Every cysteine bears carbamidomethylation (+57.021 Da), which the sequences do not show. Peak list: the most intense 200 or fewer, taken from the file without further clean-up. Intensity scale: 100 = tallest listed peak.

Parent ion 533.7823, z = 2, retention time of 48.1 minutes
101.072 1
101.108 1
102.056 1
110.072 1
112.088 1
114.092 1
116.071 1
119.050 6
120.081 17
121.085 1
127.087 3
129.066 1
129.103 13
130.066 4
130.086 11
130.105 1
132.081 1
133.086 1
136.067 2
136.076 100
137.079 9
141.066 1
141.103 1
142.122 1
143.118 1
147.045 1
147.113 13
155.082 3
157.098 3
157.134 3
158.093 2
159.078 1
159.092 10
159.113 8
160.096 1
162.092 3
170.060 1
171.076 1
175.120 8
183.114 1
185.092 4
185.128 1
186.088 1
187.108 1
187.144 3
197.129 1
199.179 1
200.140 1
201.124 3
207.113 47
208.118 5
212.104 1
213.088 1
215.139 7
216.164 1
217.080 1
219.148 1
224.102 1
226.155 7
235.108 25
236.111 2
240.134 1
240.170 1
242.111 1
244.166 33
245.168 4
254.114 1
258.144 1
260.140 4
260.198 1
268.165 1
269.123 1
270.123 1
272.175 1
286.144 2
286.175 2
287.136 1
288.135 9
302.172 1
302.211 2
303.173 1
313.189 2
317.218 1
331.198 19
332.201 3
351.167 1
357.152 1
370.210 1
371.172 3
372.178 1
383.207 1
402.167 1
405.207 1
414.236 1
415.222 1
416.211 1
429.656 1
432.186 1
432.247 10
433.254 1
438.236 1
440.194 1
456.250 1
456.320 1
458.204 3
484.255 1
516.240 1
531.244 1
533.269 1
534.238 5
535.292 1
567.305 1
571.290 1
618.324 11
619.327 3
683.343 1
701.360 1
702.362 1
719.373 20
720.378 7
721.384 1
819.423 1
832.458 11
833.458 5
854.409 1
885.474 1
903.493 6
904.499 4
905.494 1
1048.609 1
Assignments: 147.113 -> y1 +K | 244.166 -> y2 +P | 331.198 -> y3 +S | 432.247 -> y4 +T | 618.324 -> y5 +W | 719.373 -> y6 +T | 832.458 -> y7 +I | 903.493 -> y8 +A | 235.108 -> b2 +YA | 129.103 -> y1-H2O | 130.086 -> y1-NH3 | 226.155 -> y2-H2O | 313.189 -> y3-H2O | 414.236 -> y4-H2O | 415.222 -> y4-NH3 | 701.360 -> y6-H2O | 207.113 -> a2 | 157.098 -> internal SP-CO | 157.134 -> internal AI-CO | 185.092 -> internal SP | 185.128 -> internal AI | 187.144 -> internal IT-CO | 197.129 -> internal IT-H2O | 215.139 -> internal IT | 260.140 -> internal TW-CO | 268.165 -> internal AIT-H2O | 270.123 -> internal TW-H2O | 286.175 -> internal AIT | 288.135 -> internal TW | 101.108 -> K immonium | 136.076 -> Y immonium | 159.092 -> W immonium | 130.105 -> y1-H2O M+1 | 137.079 -> Y immonium M+1 | 160.096 -> W immonium M+1 | 208.118 -> a2 M+1 | 236.111 -> b2 M+1 | 245.168 -> y2 M+1 | 332.201 -> y3 M+1 | 433.254 -> y4 M+1 | 619.327 -> y5 M+1 | 702.362 -> y6-H2O M+1 | 720.378 -> y6 M+1 | 721.384 -> y6 M+2 | 833.458 -> y7 M+1 | 904.499 -> y8 M+1
Ranking:
1. YAITWTSPK | 99%
Molecular formula: C51H75N11O14; Error: +0.5 ppm; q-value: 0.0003; Organism: Phaeodactylum tricornutum; Order not shown by the fragments: none

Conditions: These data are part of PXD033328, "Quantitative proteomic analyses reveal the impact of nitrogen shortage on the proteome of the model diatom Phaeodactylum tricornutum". Sample organism: Phaeodactylum tricornutum. The enzyme used for digestion was trypsin. The peptide ions were fragmented by HCD; the mass spectrometer was Q Exactive HF.